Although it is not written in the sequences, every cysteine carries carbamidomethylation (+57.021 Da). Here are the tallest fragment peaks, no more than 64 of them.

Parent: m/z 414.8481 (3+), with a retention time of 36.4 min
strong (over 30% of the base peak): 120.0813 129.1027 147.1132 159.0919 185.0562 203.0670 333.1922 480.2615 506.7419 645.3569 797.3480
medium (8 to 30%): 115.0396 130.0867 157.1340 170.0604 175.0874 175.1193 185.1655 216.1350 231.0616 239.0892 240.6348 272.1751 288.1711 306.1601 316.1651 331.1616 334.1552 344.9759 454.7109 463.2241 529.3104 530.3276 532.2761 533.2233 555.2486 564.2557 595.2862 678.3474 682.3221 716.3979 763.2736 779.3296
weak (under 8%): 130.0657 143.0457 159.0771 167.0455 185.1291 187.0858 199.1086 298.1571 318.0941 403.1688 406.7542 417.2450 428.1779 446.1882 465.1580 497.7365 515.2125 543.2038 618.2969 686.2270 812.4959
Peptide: DDSKDSDFWK
ID confidence: very high
Modifications: none; Chemical formula: C54H75N13O21; Calculated mass: 1241.5200 Da; Precursor error: +1.9 ppm; Matched intensity: 67%; Protein match: Protein OS-9 (OS9, Q13438); Taxon: Homo sapiens; Neutral mass: 1241.522 Da; Stretches of unproven order: none
Identified fragments: 120.0813 -> imm F, 129.1027 -> y1-H2O, 130.0867 -> y1-NH3, 147.1132 -> y1, 159.0919 -> imm W, 203.0670 -> a2, 216.1350 -> int. SK, 231.0616 -> b2, 240.6348 -> y3++, 306.1601 -> int. FW-CO, 316.1651 -> y2-NH3, 318.0941 -> b3, 331.1616 -> int. DSK, 333.1922 -> y2, 334.1552 -> int. FW, 428.1779 -> b4-H2O, 446.1882 -> b4, 454.7109 -> y7-NH3++, 463.2241 -> y7++, 480.2615 -> y3, 497.7365 -> y8-H2O++, 506.7419 -> y8++, 543.2038 -> b5-H2O, 555.2486 -> y9-H2O++, 564.2557 -> y9++, 595.2862 -> y4, 682.3221 -> y5, 763.2736 -> b7, 779.3296 -> y6-H2O, 797.3480 -> y6

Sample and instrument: The sample under study is from Homo sapiens. The peptides come from proteins digested with trypsin. Fragmentation: HCD.